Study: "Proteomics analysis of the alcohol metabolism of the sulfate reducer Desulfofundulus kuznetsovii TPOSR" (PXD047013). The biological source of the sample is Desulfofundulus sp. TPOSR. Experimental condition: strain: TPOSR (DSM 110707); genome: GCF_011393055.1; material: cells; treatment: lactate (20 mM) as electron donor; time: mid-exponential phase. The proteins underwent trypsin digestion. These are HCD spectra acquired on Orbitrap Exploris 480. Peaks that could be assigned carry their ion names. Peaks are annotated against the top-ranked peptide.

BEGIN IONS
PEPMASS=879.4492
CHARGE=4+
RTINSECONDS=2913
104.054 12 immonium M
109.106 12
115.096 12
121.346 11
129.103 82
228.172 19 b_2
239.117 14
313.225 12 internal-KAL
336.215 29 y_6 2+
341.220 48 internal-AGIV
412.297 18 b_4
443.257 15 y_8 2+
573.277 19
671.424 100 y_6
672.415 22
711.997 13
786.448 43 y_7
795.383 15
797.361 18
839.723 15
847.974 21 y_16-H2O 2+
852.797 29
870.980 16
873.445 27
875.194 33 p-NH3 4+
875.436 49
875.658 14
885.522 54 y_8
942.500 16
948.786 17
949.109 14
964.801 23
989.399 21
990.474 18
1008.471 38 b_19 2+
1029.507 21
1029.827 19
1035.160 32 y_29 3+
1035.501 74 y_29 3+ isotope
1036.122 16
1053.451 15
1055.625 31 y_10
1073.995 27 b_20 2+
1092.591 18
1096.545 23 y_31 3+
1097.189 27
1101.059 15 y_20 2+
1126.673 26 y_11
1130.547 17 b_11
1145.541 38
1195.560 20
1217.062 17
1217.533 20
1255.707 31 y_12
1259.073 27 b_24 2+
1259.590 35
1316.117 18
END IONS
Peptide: VKALPDGMGFNALTGEYVNMIEAGIVDPAKVTR plus a potassium ion in place of a proton (+37.956 Da), site not determined
ID confidence: 40%